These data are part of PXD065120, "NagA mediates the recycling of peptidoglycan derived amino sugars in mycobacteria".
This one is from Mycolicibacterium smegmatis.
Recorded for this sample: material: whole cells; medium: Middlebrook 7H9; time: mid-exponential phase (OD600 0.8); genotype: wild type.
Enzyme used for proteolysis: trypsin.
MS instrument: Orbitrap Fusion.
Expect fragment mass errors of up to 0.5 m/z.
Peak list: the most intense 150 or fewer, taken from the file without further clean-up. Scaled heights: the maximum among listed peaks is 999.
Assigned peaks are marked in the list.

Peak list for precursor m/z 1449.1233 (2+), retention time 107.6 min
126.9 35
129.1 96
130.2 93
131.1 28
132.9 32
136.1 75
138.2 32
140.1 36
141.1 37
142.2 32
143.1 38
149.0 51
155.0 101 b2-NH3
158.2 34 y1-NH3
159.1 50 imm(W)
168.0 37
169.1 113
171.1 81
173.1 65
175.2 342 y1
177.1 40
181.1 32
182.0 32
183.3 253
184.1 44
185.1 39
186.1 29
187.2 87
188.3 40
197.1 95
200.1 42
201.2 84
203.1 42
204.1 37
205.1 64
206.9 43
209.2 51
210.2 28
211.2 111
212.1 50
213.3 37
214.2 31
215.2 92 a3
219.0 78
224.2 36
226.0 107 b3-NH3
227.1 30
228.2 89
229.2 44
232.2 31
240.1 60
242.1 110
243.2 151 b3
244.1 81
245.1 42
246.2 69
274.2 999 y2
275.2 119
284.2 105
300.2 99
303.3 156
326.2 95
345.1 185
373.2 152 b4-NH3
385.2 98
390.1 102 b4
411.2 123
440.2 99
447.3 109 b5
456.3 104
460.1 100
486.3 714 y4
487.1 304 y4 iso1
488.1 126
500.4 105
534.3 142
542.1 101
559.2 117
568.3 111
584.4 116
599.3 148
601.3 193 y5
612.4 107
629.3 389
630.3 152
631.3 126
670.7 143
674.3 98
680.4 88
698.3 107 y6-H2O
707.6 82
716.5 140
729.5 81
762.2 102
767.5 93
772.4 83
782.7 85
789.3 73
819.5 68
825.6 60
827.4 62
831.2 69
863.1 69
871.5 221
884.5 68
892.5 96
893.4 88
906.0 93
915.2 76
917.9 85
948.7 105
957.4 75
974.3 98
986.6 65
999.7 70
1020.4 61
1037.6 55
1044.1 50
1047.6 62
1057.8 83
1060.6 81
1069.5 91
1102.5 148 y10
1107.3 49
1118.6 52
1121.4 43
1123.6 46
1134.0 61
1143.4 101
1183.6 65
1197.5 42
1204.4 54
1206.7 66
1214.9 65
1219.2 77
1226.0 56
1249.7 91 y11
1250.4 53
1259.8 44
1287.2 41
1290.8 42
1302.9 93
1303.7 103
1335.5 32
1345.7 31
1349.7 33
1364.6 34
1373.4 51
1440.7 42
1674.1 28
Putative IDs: {"GNAM(ox)GPAFWEEMPDVFGTLDDDPDVR": 0.95}
Modifications: oxidation on M4
Molecular formula: C126H181N31O44S2
Monoisotopic mass: 2896.2320 Da
Matched intensity: 27%
Protein match: Delta3,5-delta2,4-dienoyl-CoA isomerase (MSMEG_6353, A0R5Y0)
Residues: 27-52